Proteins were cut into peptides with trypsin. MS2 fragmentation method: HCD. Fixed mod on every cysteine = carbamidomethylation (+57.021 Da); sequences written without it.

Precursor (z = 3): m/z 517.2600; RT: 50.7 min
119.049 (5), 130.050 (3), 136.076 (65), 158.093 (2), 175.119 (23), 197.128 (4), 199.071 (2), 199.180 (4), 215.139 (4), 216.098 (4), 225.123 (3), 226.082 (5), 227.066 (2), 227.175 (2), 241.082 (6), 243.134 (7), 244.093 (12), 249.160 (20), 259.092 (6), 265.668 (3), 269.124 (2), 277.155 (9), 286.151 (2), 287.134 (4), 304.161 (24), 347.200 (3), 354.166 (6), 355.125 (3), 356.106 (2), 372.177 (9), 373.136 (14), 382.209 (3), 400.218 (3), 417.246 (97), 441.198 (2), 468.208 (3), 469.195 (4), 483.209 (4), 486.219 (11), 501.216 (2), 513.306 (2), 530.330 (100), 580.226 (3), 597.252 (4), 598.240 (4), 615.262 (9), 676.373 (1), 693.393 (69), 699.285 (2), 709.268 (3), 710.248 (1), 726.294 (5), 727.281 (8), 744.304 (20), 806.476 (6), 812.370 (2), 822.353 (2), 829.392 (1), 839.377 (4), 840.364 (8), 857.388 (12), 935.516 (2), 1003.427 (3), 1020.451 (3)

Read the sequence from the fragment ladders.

At charge 3+, a precursor m/z of 517.2600 gives a neutral mass of 1548.758 Da.

The y ladder begins at 19.018 (water plus a proton) and is read from the C-terminus:
y1 175.119: +156.101 = R
y2 304.161: +129.042 = E
y3 417.246: +113.085 = L/I
y4 530.330: +113.084 = L/I
y5 693.393: +163.063 = Y
y6 806.476: +113.083 = L/I
y7 935.516: +129.040 = E
Beyond the last y ion, up to the whole peptide (MH+): 614.25 = an unresolved gap

b-ion ladder, read starting at the N-terminus, from a single proton (1.007):
b2 244.093: +243.086 = possibly D + Q, or E + N, or G + W
b3 373.136: +129.043 = E
b4 486.219: +113.083 = L/I
b5 615.262: +129.043 = E
b6 744.304: +129.042 = E
b7 857.388: +113.084 = L/I
b8 1020.451: +163.063 = Y

What the steps support is <gap 243.086>ELEELYLLER; they leave the rest open. L is written for L/I.

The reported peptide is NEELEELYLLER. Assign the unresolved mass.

243.086: NE, 243.086 by calculation
Whole peptide: calculated 1548.767 Da, measured 1548.758.

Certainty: strong
Fragment ions:
175.119: y1+
304.161: y2+
417.246: y3+
530.330: y4+
265.668: y4++
693.393: y5+
347.200: y5++
806.476: y6+
935.516: y7+
244.093: b2+
373.136: b3+
486.219: b4+
615.262: b5+
744.304: b6+
857.388: b7+
1020.451: b8+
158.093: y1-NH3+
286.151: y2-H2O+
287.134: y2-NH3+
400.218: y3-NH3+
513.306: y4-NH3+
676.373: y5-NH3+
226.082: b2-H2O+
227.066: b2-NH3+
355.125: b3-H2O+
356.106: b3-NH3+
468.208: b4-H2O+
469.195: b4-NH3+
597.252: b5-H2O+
598.240: b5-NH3+
726.294: b6-H2O+
727.281: b6-NH3+
839.377: b7-H2O+
840.364: b7-NH3+
1003.427: b8-NH3+
216.098: a2+
829.392: a7+
199.180: int LL-CO
215.139: int EL-CO
225.123: int EL-H2O
227.175: int LL
241.082: int EE-H2O
243.134: int EL
249.160: int LY-CO
259.092: int EE
277.155: int LY
354.166: int EEL-H2O
372.177: int EEL
501.216: int EELE
136.076: imm(Y)